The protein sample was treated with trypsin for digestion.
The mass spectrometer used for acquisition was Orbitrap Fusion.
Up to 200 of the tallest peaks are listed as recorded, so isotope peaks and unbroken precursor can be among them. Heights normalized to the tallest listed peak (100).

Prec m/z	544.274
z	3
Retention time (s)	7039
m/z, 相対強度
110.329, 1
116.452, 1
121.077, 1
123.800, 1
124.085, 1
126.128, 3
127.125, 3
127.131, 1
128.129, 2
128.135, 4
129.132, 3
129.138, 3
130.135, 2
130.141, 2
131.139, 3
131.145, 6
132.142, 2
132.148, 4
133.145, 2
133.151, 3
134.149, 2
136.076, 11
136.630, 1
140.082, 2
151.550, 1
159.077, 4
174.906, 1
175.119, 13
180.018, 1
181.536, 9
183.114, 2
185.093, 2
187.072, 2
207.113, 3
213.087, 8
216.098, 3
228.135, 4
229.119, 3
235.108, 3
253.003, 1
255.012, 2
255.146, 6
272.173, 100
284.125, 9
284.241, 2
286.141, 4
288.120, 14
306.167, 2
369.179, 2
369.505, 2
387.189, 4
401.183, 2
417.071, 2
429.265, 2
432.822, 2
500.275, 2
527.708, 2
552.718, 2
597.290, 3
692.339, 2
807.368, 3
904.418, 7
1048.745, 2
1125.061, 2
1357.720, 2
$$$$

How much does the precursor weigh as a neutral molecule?
Taking the proton mass 1.00728 off the m/z and then multiplying by 3 gives 1629.800 Da.

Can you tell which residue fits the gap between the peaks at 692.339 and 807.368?
The peaks are 115.029 apart, matching aspartate (D) with residue mass 115.027.

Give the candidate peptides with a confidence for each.
  TGEVLNIPDAYADPR (99%)

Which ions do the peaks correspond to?
ion	m/z
y1	175.12
y2	272.17
y6	692.34
y7	807.37
y8	904.42
b2	159.08
b3	288.12
b4	387.19
b5	500.28
y2-NH3	255.15
b4-H2O	369.18
b6-NH3	597.29
internal PD-CO	185.09
internal GE	187.07
internal AY-CO	207.11
internal PD	213.09
internal LN	228.14
internal EV	229.12
internal AY	235.11
internal PDA	284.13
internal GEV	286.14
Y immonium	136.08
tag reporter	126.13
tag reporter	127.13
tag reporter	127.13
tag reporter	128.13
tag reporter	128.14
tag reporter	129.13
tag reporter	129.14
tag reporter	130.14
tag reporter	130.14
tag reporter	131.14
tag reporter	131.15
tag reporter	132.14
tag reporter	132.15
tag reporter	133.15
tag reporter	133.15
tag reporter	134.15

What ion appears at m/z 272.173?
The ion y2 gives the peak at m/z 272.173; it corresponds to the last 2 residues (PR), charge 1+.

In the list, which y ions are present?
y1, y2, y6, y7 and y8.

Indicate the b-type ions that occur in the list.
b2, b3, b4 and b5.

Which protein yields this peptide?
cAMP and cAMP-inhibited cGMP 3',5'-cyclic phosphodiesterase 10A (Pde10a, Q8CA95), residues 341 to 355 (shared; other genes: 1).